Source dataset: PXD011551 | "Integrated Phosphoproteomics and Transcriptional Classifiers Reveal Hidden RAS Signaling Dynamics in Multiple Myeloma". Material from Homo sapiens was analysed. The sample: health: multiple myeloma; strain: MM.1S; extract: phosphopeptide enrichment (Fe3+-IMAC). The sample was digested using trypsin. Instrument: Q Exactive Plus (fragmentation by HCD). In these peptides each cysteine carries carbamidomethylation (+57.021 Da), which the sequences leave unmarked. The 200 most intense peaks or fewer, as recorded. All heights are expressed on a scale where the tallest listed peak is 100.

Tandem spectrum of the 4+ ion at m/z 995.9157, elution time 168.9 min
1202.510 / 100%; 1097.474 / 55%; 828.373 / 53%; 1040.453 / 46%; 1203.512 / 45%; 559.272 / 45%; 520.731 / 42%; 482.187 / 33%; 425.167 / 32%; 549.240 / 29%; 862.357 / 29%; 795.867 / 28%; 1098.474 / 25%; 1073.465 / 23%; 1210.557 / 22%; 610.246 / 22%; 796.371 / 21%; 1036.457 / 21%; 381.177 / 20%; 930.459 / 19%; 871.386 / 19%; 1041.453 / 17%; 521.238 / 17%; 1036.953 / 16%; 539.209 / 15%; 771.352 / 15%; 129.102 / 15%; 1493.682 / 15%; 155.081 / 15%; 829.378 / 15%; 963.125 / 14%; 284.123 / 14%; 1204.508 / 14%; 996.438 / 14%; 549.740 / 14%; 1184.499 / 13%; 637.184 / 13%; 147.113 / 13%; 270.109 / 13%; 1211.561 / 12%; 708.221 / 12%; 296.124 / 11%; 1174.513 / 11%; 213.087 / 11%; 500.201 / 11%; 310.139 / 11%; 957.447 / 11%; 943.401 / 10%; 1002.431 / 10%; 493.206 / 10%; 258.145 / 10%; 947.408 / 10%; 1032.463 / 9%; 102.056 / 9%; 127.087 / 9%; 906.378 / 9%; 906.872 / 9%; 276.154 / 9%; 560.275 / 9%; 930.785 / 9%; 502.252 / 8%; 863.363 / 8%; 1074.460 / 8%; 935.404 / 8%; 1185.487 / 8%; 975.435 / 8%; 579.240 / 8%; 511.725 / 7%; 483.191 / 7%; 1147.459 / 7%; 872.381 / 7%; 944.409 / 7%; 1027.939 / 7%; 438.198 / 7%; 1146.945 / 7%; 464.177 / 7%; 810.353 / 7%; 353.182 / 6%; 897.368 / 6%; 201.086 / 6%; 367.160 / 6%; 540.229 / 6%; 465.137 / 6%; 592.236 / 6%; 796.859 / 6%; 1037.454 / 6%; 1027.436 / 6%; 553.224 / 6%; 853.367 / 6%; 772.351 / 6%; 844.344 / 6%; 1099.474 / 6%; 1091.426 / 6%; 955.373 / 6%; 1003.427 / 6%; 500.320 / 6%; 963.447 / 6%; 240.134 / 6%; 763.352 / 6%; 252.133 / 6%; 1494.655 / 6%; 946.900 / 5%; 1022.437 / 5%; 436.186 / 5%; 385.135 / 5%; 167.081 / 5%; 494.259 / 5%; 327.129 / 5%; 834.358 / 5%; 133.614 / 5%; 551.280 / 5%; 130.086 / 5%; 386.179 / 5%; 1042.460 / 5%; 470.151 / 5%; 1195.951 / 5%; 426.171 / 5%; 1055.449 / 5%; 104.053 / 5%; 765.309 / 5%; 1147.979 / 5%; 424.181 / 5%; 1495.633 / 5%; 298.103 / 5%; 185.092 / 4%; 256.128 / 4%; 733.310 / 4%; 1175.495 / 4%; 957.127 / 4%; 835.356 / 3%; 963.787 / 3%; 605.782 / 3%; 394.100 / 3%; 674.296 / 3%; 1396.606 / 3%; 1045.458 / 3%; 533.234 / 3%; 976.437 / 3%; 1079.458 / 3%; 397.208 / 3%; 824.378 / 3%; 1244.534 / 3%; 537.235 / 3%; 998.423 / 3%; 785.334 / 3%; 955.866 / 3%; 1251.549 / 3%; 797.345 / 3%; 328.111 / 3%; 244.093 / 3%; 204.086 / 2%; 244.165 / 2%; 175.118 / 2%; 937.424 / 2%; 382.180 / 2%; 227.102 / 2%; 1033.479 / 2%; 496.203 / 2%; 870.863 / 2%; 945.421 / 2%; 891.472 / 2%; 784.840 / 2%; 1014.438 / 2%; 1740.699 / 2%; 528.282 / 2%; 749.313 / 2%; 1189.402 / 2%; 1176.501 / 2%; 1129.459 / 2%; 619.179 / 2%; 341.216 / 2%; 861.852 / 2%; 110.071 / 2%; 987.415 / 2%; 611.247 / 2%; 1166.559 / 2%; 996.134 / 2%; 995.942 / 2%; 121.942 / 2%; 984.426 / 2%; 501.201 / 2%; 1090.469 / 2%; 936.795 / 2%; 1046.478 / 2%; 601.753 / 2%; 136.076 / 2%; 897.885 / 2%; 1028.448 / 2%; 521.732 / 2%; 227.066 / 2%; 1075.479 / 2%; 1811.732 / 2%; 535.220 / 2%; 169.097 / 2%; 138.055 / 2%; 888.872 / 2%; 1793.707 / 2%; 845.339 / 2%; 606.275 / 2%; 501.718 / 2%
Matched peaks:
147.113 → y1 +K
276.154 → y2 +E
502.252 → y4 +PE
559.272 → y5 +G
674.296 → y6 +D
771.352 → y7 +P
386.179 → y7++
828.373 → y8 +G
943.401 → y9 +D
1040.453 → y10 +P
520.731 → y10++
1097.474 → y11 +G
549.240 → y11++
1210.557 → y12 +L
605.782 → y12++
1493.682 → y15 +PGE
795.867 → y16++ +P
824.378 → y17++ +G
1036.457 → y21++
528.282 → b4
871.386 → b9
1002.431 → b10 +M
501.718 → b10++
1073.465 → b11 +A
537.235 → b11++
1202.510 → b12 +E
601.753 → b12++
955.373 → b19++
1195.951 → b24++
129.102 → y1-H2O
130.086 → y1-NH3
258.145 → y2-H2O
1022.437 → y10-H2O
511.725 → y10-H2O++
1079.458 → y11-H2O
256.128 → b4-NH3++
984.426 → b10-H2O
493.206 → b10-NH3++
1055.449 → b11-H2O
1184.499 → b12-H2O
1185.487 → b12-NH3
749.313 → b15-H3PO4++
784.840 → b16-H3PO4++
1740.699 → b18-H3PO4
870.863 → b18-H3PO4++
906.378 → b19-H3PO4++
102.056 → a1
1174.513 → a12
127.087 → internal-GP-CO
155.081 → internal-GP
169.097 → internal-AP
185.092 → internal-PD-CO
201.086 → internal-AE
213.087 → internal-PD
227.102 → internal-EP
244.093 → internal-AGD
252.133 → internal-GPP
270.109 → internal-DGP
284.123 → internal-DAP
310.139 → internal-PPD
327.129 → internal-GPDG
328.111 → internal-PDD
367.160 → internal-DGPP
381.177 → internal-DAPP
385.135 → internal-PDDG
394.100 → internal-EPS[Phospho]
397.208 → internal-PGEL
425.167 → internal-PPDD
465.137 → internal-AEPS[Phospho]
482.187 → internal-PPDDG
494.259 → internal-PPGEL
496.203 → internal-PDGPE
539.209 → internal-PDGPDG
551.280 → internal-PPGELG
579.240 → internal-PPDDGP
637.184 → internal-PS[Phospho]EAGD
104.053 → imm(M)
382.180 → internal-DAPP isotope
426.171 → internal-PPDD isotope
483.191 → internal-PPDDG isotope
549.740 → y11++ isotope
560.275 → y5 isotope
772.351 → y7 isotope
796.371 → y16++ isotope
829.378 → y8 isotope
906.872 → b19-H3PO4++ isotope
944.409 → y9 isotope
1003.427 → b10 isotope
1036.953 → y21++ isotope
1037.454 → y21++ 2nd isotope
1041.453 → y10 isotope
1042.460 → y10 2nd isotope
1074.460 → b11 isotope
1098.474 → y11 isotope
1099.474 → y11 2nd isotope
1203.512 → b12 isotope
1204.508 → b12 2nd isotope
1211.561 → y12 isotope
Candidates:
1. EELRGGGGDMAEPS[Phospho]EAGDAPPDDGPPGELGPDGPDGPEEK	strong, 90%
PTMs: phosphorylation on S14
Chemical formula: C160H243N44O71PS
Calculated monoisotopic mass: 3979.6215 Da
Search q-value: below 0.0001
Protein match: U1 small nuclear ribonucleoprotein 70 kDa (SNRNP70, P08621)
Residues: 307-346
Residues the ladder does not order: E1-R4, G5-D9, P13-A19, P20-D23, P26-E28, P37-E38